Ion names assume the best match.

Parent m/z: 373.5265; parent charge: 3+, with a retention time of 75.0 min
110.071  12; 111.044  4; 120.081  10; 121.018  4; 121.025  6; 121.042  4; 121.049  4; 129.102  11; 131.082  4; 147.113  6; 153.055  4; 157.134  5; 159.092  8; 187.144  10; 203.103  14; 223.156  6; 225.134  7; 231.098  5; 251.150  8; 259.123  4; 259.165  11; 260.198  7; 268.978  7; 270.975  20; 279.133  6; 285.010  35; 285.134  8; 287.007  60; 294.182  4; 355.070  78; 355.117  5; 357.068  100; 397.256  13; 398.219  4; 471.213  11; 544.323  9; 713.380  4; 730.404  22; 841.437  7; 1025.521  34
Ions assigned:
m/z 147.113: y1 +K
m/z 260.198: y2 +L
m/z 397.256: y3 +H
m/z 544.323: y4 +F
m/z 730.404: y5 +W
m/z 129.102: y1-H2O
m/z 713.380: y5-NH3
m/z 841.437: y6-H2O
m/z 131.082: a2
m/z 110.071: imm(H)
m/z 120.081: imm(F)
m/z 159.092: imm(W)
Best hit: GTTEWFHLK
Assignment confidence: confident, 99%
Alternatives: none in contention
Modified residues: none
Elemental formula: C53H75N13O14
Calculated monoisotopic mass: 1117.5556 Da
Mass error: +1.8 ppm
Matched intensity: 20%
Cleavages seen: 5 of 8
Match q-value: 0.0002
From protein: Protein unc-13 homolog D (UNC13D, Q70J99)
Protein positions: 465-473
Species: Homo sapiens
Order not shown by the fragments: G1-E4

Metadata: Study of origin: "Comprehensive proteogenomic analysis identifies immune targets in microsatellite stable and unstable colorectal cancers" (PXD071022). Species: Homo sapiens. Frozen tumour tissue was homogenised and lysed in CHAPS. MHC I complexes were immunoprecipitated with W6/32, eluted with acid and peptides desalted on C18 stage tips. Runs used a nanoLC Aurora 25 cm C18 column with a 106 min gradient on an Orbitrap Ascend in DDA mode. Experimental condition: material: primary tumor tissue (colon); clinical group: colorectal adenocarcinoma; extract: HLA class I peptides (W6/32 immunoprecipitation). The workflow contained no protease digestion step. Instrument | Orbitrap Ascend.